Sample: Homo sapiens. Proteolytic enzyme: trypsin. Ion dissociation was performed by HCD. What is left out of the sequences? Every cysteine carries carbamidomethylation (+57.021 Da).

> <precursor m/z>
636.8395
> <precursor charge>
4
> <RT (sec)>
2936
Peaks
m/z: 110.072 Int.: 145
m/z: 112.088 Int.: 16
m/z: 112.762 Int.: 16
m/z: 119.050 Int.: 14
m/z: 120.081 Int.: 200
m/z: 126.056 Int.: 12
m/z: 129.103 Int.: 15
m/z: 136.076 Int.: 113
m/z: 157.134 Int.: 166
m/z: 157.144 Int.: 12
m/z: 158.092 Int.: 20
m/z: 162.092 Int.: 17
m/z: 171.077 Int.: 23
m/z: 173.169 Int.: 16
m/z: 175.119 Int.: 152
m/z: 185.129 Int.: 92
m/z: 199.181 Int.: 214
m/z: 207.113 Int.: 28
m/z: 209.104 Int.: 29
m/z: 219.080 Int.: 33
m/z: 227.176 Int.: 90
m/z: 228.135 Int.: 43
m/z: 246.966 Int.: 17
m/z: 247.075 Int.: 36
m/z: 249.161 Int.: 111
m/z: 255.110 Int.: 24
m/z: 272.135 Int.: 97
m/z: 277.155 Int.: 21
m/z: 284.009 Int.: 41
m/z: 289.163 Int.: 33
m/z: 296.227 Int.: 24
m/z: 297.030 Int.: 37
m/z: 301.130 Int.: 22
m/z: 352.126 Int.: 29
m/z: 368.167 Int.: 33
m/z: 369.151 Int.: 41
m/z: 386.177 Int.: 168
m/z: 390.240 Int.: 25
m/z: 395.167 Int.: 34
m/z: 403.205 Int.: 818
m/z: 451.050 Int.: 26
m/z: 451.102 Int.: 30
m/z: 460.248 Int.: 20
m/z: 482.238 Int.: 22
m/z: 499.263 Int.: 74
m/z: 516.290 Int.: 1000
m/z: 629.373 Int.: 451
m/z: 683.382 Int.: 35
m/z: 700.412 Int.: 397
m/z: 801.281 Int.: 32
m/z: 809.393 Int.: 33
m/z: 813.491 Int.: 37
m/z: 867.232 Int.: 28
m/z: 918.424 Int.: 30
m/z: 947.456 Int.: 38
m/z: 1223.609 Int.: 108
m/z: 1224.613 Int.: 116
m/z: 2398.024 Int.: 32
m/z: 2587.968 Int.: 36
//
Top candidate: [Acetyl]-FSQVSKNDLYHAGELLALLNNR (90%)
Mods: acetylation on the N-terminus
Formula: C113H178N32O35
Monoisotopic mass: 2543.3132 Da
Mass error: +6.1 ppm
Matched intensity: 82%
Taxon: Homo sapiens
Precursor neutral mass: 2543.329 Da
Residues whose order the peaks leave open: F1-L15
Matched peaks: imm(H) 110.072 | imm(R-NH3) 112.088 | imm(F) 120.081 | imm(Y) 136.076 | LA-CO internal 157.134 | y1-NH3 158.092 | a1 162.092 | y1 175.119 | LA internal 185.129 | LL-CO internal 199.181 | HA internal 209.104 | LL internal 227.176 | QV internal 228.135 | LY-CO internal 249.161 | y2-NH3 272.135 | LY internal 277.155 | y2 289.163 | YH internal 301.130 | y3-NH3 386.177 | HAGE internal 395.167 | y3 403.205 | y4-NH3 499.263 | y4 516.290 | y5 629.373 | y6-NH3 683.382 | y6 700.412 | y7 813.491